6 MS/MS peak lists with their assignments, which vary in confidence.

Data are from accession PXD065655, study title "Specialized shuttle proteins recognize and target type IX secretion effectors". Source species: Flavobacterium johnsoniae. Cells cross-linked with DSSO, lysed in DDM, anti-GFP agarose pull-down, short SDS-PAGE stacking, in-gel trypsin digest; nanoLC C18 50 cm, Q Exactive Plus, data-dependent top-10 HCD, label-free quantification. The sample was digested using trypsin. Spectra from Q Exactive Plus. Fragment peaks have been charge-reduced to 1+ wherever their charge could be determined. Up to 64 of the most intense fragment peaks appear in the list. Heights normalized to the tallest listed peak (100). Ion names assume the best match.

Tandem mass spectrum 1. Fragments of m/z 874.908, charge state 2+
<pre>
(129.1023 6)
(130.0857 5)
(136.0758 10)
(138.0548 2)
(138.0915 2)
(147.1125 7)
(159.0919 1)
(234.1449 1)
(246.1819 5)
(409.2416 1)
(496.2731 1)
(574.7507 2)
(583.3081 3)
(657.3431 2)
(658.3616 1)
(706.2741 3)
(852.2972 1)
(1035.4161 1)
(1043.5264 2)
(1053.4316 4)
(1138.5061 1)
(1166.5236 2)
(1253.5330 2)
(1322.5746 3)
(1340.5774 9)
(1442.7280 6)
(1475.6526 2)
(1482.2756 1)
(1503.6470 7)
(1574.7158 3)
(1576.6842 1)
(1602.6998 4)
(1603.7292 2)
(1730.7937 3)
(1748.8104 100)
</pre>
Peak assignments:
147.1125 → y1
246.1819 → y2
409.2416 → y3
496.2731 → y4
583.3081 → y5
1043.5264 → y9
657.3431 → y11(2+)
1442.7280 → y12
706.2741 → b5
1053.4316 → b8
1166.5236 → b9
1253.5330 → b10
1340.5774 → b11
1503.6470 → b12
1602.6998 → b13
129.1023 → y1-H2O
130.0857 → y1-NH3
1035.4161 → b8-H2O
574.7507 → b9-H2O(2+)
1322.5746 → b11-H2O
1574.7158 → a13
1748.8104 → p
136.0758 → immonium Y
Peptide call: [+27.9949]-YDENRPYSISSYVK
Match confidence: probable
Other possibilities: nothing close
PTMs: formylation on the N-terminus; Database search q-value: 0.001

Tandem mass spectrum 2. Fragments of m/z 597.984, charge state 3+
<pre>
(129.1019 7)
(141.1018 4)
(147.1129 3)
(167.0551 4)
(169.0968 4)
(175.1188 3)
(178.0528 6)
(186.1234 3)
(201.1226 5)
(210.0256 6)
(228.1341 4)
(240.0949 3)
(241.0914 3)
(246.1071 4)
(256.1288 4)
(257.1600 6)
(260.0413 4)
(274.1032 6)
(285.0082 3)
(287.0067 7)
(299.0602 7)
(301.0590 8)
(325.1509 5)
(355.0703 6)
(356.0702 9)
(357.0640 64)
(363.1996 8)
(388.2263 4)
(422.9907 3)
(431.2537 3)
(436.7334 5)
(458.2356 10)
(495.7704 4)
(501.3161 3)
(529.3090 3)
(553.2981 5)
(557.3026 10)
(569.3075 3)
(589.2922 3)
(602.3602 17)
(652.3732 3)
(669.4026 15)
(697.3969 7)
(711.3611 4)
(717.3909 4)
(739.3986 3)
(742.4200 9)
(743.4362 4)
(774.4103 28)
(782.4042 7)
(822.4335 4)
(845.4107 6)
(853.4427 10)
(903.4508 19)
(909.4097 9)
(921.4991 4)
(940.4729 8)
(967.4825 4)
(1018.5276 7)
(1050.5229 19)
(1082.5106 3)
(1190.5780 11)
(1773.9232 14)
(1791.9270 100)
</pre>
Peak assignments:
175.1188 → y1
388.2263 → y3
501.3161 → y4
602.3602 → y5
717.3909 → y6
774.4103 → y7
903.4508 → y8
1050.5229 → y9
458.2356 → b4
557.3026 → b5
742.4200 → b6
1018.5276 → b8
1190.5780 → b10
363.1996 → b6-NH3(2+)
436.7334 → b7-NH3(2+)
529.3090 → a5
1791.9270 → p
274.1032 → int(GDT)
Peptide call: TRAEVK[+57.0215]FEGDTLVNR
Match confidence: probable
Other possibilities: nothing close
PTMs: carbamidomethylation on K6; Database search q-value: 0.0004; Protein's organism: Aequorea victoria

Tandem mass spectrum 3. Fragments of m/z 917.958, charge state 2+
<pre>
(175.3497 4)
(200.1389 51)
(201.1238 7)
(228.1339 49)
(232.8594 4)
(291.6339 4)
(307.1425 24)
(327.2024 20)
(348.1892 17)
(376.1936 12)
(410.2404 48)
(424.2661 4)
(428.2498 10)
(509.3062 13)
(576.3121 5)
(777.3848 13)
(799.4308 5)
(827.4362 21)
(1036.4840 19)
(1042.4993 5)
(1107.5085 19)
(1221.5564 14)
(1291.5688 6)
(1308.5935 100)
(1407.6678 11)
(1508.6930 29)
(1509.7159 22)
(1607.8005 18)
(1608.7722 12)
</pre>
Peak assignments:
376.1936 → y3
576.3121 → y5
777.3848 → y7
1036.4840 → y9
1221.5564 → y11
1308.5935 → y12
1407.6678 → y13
228.1339 → b2
327.2024 → b3
428.2498 → b4
799.4308 → b8
1291.5688 → y12-NH3
410.2404 → b4-H2O
509.3062 → b5-H2O
200.1389 → a2
201.1238 → int(VT)
Peptide call: [+57.0215]-AVVTVSNAC[+57.0215]VSNSISNR
Match confidence: favoured
Other possibilities: nothing close

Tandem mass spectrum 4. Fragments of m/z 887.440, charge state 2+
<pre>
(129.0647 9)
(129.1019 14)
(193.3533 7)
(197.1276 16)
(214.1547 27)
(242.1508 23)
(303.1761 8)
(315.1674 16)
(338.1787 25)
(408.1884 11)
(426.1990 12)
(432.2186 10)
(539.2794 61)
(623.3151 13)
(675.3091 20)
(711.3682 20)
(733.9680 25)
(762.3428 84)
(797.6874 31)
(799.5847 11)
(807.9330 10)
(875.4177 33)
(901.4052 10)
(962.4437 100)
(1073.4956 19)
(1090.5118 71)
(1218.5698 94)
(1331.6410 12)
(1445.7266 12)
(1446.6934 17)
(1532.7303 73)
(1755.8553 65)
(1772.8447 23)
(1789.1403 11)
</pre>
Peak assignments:
303.1761 → y2
432.2186 → y3
675.3091 → y5
762.3428 → y6
875.4177 → y7
962.4437 → y8
1090.5118 → y9
1218.5698 → y10
1331.6410 → y11
1445.7266 → y12
1532.7303 → y13
242.1508 → b2
1073.4956 → y9-NH3
426.1990 → b4-NH3
539.2794 → b5-NH3
214.1547 → a2
315.1674 → int(ISN)
Peptide call: QISNLQQSISD[+57.0215]AEQR
Match confidence: favoured
Other possibilities: nothing close

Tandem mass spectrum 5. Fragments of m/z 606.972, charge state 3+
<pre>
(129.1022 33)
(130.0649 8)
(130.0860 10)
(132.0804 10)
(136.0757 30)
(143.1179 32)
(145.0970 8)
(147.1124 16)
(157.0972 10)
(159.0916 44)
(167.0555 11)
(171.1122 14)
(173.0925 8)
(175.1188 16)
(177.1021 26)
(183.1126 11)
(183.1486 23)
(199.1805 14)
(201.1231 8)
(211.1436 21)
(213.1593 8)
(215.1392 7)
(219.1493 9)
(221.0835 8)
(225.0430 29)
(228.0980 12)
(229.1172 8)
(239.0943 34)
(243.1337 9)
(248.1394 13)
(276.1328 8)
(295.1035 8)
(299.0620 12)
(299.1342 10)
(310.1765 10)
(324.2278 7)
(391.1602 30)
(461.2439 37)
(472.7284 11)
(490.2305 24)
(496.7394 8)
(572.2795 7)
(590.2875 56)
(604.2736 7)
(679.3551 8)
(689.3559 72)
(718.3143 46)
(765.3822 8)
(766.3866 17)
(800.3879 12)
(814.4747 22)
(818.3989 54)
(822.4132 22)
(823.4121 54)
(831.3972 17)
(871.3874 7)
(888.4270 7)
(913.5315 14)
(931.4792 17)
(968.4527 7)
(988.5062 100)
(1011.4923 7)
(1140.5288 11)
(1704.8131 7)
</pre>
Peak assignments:
175.1188 → y1
461.2439 → y4
590.2875 → y5
689.3559 → y6
818.3989 → y7
931.4792 → y8
988.5062 → y9
276.1328 → b2
391.1602 → b3
490.2305 → b4
604.2736 → b5
718.3143 → b6
831.3972 → b7
888.4270 → b8
572.2795 → y5-H2O
800.3879 → y7-H2O
871.3874 → b8-NH3
177.1021 → a1
248.1394 → a2
143.1179 → int(IG-CO)
171.1122 → int(IG)
201.1231 → int(EV-CO)
215.1392 → int(LE-CO)
229.1172 → int(EV)
243.1337 → int(LE)
Peptide call: [+57.0215]-FADVNNIGLEVETNAR
Match confidence: uncertain
Other possibilities: FAD[+57.0215]VNNIGLEVETNAR (outside chance)
Too few site-determining ions to place the modification firmly.

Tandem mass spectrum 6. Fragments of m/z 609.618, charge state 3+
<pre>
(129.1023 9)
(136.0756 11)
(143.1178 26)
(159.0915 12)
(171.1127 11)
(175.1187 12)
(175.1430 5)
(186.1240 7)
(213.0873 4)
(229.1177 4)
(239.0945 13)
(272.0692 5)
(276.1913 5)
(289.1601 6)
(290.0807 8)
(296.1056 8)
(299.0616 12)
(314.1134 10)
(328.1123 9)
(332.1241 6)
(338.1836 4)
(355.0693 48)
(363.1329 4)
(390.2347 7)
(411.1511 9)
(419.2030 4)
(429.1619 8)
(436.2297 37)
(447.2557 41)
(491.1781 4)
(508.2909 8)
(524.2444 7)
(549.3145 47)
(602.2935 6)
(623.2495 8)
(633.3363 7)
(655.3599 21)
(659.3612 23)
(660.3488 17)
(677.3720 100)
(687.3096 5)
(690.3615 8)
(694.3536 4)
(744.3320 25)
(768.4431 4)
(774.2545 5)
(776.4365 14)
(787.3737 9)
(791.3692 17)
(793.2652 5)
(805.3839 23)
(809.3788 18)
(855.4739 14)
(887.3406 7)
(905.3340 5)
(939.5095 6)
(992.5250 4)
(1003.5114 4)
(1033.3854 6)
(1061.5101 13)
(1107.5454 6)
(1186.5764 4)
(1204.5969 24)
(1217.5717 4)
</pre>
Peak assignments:
175.1187 → y1
289.1601 → y2
436.2297 → y3
549.3145 → y4
677.3720 → y5
776.4365 → y6
1107.5454 → y9
1204.5969 → y10
171.1127 → b2
623.2495 → b5
419.2030 → y3-NH3
660.3488 → y5-NH3
1186.5764 → y10-H2O
1033.3854 → b9-H2O
143.1178 → a2
213.0873 → int(PD)
272.0692 → int(EC[+57.0215]-H2O)
290.0807 → int(EC[+57.0215])
328.1123 → int(PDN[+0.9840])
429.1619 → int(PDN[+0.9840]T)
491.1781 → int(YPDN[+0.9840])
136.0756 → immonium Y
Peptide call: GIEC[+57.0215]YPDN[+0.9840]TVQIFNR
Match confidence: probable
Other possibilities: nothing close
PTMs: carbamidomethylation on C4 and deamidation on N8; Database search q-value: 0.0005; Protein's organism: Flavobacterium johnsoniae